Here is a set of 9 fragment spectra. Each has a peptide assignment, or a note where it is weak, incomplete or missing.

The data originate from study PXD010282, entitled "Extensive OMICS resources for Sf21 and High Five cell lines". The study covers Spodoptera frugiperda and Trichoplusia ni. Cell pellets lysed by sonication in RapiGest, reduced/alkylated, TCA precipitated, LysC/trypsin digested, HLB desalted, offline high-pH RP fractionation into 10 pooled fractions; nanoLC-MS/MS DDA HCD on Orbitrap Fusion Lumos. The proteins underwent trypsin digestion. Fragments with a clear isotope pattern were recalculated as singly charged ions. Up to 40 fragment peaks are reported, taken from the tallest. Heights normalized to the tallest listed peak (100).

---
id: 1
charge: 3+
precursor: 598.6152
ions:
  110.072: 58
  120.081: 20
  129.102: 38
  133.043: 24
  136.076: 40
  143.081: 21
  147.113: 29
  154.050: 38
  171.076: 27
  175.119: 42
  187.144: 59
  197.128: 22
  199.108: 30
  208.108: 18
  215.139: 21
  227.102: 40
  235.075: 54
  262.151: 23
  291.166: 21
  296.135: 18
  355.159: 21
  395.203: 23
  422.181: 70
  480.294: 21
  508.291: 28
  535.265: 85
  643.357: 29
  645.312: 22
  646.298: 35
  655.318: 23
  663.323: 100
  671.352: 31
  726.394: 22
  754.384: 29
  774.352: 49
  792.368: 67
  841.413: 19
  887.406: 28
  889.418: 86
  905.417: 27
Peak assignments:
110.072 imm H
129.102 a2
133.043 imm C(cam)
136.076 imm Y
175.119 y1
199.108 PE-28 internal
227.102 PE internal
235.075 M[+15.9949]S internal
262.151 y2
296.135 GTH internal
355.159 PEQ internal
395.203 b4
422.181 y3
480.294 a5
508.291 b5
535.265 y4
643.357 a6
645.312 y5-18
646.298 y5-17
663.323 y5
671.352 b6
754.384 b7-64
774.352 y6-18
792.368 y6
887.406 b8-18
889.418 y7
905.417 b8
Peptide candidates:
1. VGTHLYM[+15.9949]SPEQLC[+57.0215]SR | 0.90
Order not shown by the fragments: V1-H4, M7-S8

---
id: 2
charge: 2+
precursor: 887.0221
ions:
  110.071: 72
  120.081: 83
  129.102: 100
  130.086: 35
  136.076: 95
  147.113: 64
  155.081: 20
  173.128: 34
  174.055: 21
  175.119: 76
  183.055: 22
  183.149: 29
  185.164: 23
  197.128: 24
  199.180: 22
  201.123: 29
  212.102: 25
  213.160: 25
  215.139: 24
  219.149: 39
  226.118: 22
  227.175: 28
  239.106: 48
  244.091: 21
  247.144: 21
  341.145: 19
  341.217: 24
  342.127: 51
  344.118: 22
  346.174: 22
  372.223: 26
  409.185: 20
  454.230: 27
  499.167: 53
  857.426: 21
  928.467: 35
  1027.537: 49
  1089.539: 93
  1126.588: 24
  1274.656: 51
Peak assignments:
120.081 imm F
129.102 y1-18
130.086 y1-17
147.113 y1
201.123 a2
Peptide candidates:
1. LDRLTSGLLLFGRSPK | 0.20
2. EIVEQVTEVLFLILK | 0.15
The fragments do not clearly separate these candidates.

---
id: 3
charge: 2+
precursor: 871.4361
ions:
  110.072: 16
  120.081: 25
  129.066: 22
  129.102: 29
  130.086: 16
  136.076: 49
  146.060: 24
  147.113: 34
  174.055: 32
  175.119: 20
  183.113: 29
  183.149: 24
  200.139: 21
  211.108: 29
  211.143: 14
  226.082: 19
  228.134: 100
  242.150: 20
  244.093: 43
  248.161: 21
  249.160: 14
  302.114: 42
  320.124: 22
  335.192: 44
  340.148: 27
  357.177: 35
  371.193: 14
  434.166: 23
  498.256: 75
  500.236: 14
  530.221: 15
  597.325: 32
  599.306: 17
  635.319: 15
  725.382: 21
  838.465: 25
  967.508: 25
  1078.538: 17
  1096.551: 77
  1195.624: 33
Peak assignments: none
Peptide candidates: unidentified

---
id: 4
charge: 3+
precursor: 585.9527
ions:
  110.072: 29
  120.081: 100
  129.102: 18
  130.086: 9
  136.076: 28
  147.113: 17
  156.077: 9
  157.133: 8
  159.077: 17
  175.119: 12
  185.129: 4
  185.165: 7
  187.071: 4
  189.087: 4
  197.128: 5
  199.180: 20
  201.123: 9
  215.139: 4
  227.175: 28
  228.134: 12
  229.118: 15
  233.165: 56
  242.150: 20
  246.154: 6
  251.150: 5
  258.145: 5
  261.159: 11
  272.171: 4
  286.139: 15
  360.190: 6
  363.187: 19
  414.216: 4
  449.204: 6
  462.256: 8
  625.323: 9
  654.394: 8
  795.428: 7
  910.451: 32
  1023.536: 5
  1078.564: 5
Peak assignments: none
Peptide candidates: no confident match

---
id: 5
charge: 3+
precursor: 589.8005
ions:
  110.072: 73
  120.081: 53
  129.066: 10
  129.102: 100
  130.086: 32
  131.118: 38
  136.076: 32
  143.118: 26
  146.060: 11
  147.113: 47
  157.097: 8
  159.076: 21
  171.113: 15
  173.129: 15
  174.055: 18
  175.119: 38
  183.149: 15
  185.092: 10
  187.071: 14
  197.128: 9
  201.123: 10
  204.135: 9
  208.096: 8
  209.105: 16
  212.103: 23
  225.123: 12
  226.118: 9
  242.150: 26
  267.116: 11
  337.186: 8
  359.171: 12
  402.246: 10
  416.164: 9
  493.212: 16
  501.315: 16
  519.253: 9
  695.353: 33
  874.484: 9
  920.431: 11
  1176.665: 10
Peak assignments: none
Peptide candidates: no confident match

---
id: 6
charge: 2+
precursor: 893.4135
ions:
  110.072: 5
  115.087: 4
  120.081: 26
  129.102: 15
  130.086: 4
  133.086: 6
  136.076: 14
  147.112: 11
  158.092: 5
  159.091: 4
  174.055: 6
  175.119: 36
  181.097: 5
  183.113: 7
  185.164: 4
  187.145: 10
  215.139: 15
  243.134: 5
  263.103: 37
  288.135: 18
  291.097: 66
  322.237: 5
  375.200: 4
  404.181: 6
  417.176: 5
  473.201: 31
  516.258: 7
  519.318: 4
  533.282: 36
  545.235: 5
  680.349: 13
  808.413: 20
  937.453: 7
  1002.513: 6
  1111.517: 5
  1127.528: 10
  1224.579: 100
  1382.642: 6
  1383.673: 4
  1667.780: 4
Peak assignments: none
Peptide candidates: none found

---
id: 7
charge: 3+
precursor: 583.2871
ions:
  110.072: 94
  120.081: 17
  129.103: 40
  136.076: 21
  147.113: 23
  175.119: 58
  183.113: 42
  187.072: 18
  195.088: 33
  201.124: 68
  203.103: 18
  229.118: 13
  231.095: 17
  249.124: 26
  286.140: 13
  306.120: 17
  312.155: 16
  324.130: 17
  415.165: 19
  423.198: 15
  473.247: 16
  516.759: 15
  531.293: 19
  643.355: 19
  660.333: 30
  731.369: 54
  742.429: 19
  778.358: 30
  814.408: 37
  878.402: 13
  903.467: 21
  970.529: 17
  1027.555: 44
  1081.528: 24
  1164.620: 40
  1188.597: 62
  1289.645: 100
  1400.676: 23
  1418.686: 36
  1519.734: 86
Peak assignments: none
Peptide candidates: no reliable match

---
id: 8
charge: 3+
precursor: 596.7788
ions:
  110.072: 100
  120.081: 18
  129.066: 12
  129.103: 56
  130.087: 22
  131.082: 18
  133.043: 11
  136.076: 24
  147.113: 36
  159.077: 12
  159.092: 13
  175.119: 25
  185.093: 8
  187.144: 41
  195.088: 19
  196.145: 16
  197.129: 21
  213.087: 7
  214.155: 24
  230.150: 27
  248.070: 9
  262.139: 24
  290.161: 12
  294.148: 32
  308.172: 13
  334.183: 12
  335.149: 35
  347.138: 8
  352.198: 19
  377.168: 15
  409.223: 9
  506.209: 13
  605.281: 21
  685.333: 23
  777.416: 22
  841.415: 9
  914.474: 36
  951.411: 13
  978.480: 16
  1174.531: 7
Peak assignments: none
Peptide candidates: no reliable match

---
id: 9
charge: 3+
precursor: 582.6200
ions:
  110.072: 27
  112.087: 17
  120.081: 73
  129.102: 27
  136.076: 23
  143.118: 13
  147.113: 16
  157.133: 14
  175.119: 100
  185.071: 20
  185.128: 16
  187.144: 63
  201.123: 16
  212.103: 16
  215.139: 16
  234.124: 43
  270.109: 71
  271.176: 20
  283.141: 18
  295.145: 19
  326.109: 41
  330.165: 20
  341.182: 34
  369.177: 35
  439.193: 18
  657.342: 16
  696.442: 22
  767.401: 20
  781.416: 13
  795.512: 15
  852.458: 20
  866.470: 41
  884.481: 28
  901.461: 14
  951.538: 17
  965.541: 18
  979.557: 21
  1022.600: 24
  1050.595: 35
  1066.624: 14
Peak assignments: none
Peptide candidates: no reliable match